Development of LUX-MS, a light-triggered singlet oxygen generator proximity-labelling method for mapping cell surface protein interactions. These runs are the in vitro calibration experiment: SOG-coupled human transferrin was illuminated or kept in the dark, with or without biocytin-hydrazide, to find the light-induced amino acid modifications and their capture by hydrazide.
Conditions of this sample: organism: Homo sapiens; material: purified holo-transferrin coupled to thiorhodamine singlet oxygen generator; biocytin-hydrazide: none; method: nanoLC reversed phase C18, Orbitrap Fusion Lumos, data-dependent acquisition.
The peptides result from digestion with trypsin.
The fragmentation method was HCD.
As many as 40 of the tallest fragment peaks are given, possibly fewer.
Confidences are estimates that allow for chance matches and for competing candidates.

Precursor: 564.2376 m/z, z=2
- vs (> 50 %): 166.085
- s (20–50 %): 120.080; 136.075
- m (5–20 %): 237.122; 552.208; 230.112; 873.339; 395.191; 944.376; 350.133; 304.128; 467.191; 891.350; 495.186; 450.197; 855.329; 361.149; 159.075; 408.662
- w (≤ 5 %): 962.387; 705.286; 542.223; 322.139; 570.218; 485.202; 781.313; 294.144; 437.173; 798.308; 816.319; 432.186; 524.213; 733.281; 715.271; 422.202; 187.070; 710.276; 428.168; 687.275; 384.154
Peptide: EGYYGYTGAF (0.99)
PTMs: none; Molecular formula: C54H66N10O17; Theoretical neutral mass: 1126.4607 Da; Backbone bonds with an ion: 7 of 9; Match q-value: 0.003; Protein match: Serotransferrin (TF, P02787); Location: 531-540
What each peak is:
mz,ion
120.080,imm. F
136.075,imm. Y
159.075,a2
166.085,y1
187.070,b2
230.112,internal TGA
237.122,y2
294.144,y3
322.139,a3
350.133,b3
384.154,internal GYY
395.191,y4
485.202,internal YGYT
495.186,b4-H2O
542.223,a5
552.208,b5-H2O
570.218,b5
705.286,a6
715.271,b6-H2O
733.281,b6
816.319,b7-H2O
873.339,b8-H2O
891.350,b8
944.376,b9-H2O
962.387,b9